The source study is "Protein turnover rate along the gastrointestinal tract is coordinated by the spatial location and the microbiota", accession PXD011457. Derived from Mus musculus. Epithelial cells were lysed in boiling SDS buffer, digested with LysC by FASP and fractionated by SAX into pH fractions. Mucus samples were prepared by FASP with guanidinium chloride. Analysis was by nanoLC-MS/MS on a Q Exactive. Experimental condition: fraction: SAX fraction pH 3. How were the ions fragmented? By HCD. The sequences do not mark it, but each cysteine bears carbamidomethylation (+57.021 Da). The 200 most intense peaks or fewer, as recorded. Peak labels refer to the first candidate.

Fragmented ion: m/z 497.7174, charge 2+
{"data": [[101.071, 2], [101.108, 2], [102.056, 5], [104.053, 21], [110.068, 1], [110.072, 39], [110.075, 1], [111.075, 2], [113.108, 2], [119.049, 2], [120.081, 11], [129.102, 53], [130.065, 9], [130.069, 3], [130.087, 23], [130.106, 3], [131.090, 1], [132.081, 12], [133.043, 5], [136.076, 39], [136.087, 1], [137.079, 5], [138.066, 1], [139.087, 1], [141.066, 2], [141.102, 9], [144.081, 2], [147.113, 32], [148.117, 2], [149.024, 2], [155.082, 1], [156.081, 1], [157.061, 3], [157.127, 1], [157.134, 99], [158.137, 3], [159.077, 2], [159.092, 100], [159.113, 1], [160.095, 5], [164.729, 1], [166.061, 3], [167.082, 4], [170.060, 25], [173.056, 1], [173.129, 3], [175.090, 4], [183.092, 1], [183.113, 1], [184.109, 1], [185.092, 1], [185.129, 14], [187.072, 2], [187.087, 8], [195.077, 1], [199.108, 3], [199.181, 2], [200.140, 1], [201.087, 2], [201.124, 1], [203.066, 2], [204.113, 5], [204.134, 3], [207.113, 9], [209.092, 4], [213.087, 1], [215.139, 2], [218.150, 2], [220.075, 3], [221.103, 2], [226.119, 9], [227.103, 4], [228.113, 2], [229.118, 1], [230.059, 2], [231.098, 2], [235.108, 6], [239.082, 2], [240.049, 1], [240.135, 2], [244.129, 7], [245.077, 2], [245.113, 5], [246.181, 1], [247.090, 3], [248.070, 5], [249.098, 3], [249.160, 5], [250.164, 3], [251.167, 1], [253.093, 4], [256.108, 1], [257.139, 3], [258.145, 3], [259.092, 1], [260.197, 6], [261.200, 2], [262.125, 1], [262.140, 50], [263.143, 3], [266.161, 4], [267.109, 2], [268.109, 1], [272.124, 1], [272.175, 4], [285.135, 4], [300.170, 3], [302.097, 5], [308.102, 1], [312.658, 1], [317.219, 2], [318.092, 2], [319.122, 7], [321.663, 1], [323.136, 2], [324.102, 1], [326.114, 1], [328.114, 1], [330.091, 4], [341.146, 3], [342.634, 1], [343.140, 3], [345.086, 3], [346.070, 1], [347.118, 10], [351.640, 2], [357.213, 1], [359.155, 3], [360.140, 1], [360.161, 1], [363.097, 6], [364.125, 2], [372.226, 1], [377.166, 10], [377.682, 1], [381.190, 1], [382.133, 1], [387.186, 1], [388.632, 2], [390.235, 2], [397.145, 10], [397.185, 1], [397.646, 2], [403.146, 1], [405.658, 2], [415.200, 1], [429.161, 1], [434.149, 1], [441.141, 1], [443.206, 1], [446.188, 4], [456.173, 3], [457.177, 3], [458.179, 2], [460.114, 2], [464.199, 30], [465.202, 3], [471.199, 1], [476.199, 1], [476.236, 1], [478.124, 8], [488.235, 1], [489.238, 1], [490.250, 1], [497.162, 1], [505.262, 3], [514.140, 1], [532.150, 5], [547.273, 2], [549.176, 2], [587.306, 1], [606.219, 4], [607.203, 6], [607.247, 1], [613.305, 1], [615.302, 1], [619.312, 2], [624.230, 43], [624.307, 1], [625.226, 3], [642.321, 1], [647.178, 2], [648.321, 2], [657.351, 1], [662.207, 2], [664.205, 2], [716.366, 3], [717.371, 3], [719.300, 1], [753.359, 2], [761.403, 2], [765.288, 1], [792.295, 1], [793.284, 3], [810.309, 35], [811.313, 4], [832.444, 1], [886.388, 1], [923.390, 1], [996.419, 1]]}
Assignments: Imm-K = 101.108, y1-H2O = 129.102, y1-NH3 = 130.087, y1-NH3 M+1 = 131.090, Imm-C(cam) = 133.043, y1 = 147.113, y1 M+1 = 148.117, a2 = 157.134, a2 M+1 = 158.137, Imm-W = 159.092, Imm-W M+1 = 160.095, b2 = 185.129, internal-SD = 203.066, internal-CS-CO = 220.075, internal-CS-H2O = 230.059, y2-H2O = 244.129, y2-NH3 = 245.113, internal-CS = 248.070, y2 = 262.140, y2 M+1 = 263.143, internal-LW-CO = 272.175, internal-LW = 300.170, internal-SDD = 318.092, internal-WC-CO = 319.122, internal-CSD-H2O = 345.086, internal-WC = 347.118, y3-H2O = 359.155, y3-NH3 = 360.140, y3-H2O M+1 = 360.161, internal-CSD = 363.097, y3 = 377.166, y6-NH3++ = 397.145, y6-NH3++ M+1 = 397.646, y6++ = 405.658, internal-WCS = 434.149, y4-H2O = 446.188, y4 = 464.199, y4 M+1 = 465.202, internal-CSDD = 478.124, internal-WCSD = 549.176, y5-H2O = 606.219, y5-NH3 = 607.203, y5 = 624.230, y6-H2O = 792.295, y6-NH3 = 793.284, y6 = 810.309, y6 M+1 = 811.313, y7 = 923.390
Proposed sequence: ALWCSDDK
Posterior probability: 99%
Modifications: only the fixed ones
Molecular formula: C42H63N11O15S
Observed mass: 993.420 Da
Residues the ladder does not order: none